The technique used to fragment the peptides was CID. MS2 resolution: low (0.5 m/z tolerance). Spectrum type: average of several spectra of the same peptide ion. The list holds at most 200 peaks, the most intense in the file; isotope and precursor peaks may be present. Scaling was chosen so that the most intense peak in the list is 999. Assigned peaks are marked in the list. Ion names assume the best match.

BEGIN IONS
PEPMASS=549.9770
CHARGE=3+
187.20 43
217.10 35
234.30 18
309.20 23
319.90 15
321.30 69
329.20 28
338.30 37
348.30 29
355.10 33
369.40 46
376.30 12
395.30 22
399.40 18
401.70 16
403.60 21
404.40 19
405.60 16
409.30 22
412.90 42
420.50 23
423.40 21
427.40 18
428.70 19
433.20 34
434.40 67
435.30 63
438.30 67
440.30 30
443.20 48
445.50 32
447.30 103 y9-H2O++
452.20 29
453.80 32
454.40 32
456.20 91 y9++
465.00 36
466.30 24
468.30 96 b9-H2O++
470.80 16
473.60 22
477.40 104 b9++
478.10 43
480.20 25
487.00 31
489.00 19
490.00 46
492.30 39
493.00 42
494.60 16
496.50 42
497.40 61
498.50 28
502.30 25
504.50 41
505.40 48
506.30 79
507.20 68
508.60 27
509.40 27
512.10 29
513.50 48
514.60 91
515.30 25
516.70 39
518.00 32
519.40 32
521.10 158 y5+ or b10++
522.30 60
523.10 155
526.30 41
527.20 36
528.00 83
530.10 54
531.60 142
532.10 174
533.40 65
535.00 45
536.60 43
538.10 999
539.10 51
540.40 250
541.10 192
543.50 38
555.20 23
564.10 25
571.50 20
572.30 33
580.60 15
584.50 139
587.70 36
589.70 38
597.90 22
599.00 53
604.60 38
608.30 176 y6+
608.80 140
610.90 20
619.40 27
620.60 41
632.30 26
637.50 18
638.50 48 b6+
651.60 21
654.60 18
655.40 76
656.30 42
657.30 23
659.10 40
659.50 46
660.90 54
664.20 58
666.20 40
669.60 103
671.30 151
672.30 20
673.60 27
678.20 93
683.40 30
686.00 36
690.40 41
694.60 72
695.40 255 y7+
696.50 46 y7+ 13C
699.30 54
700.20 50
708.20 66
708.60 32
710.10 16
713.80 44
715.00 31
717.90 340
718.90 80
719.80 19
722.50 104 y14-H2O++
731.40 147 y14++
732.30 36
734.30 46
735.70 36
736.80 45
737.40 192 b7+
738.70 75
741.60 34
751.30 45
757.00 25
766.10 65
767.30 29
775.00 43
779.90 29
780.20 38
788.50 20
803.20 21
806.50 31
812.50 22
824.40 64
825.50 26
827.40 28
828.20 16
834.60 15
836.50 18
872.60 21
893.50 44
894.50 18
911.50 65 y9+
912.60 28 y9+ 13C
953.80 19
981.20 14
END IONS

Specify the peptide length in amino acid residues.
It has 16 residues.

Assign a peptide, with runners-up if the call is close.
VSLKPLVSESSSISSK
Match probability: 99%

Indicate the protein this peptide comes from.
Uncharacterized protein C57A7.06 (SPAC57A7.06, P87137), residues 306 to 321.

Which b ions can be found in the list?
b6, b7 and b9.

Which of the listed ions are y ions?
y6, y7, y9 and y14.